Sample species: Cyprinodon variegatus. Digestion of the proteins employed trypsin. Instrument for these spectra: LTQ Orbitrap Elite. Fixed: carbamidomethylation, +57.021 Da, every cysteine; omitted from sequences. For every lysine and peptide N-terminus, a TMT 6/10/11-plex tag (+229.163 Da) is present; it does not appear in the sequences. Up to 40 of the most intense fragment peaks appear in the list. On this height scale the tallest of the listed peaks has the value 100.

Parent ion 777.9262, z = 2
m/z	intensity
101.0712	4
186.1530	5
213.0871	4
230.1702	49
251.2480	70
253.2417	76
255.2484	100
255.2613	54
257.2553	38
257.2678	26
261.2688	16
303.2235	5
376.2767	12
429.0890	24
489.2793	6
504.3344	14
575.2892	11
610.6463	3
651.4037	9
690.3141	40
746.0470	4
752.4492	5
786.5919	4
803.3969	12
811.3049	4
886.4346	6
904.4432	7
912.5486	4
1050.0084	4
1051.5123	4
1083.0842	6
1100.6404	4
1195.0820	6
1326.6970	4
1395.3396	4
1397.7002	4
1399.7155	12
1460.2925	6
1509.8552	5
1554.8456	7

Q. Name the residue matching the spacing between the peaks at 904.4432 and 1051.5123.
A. Between the peaks lies a gap of 147.0691, matching phenylalanine (F), for which the residue mass is 147.0684.

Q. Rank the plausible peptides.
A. TEDDLTFQK (0.99)

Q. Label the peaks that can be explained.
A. 101.0712 imm Q, 230.1702 tag ion, 303.2235 a1, 376.2767 y1, 504.3344 y2, 575.2892 b3, 651.4037 y3, 690.3141 b4, 752.4492 y4, 803.3969 b5, 886.4346 b6-18, 904.4432 b6, 1051.5123 b7, 1554.8456 p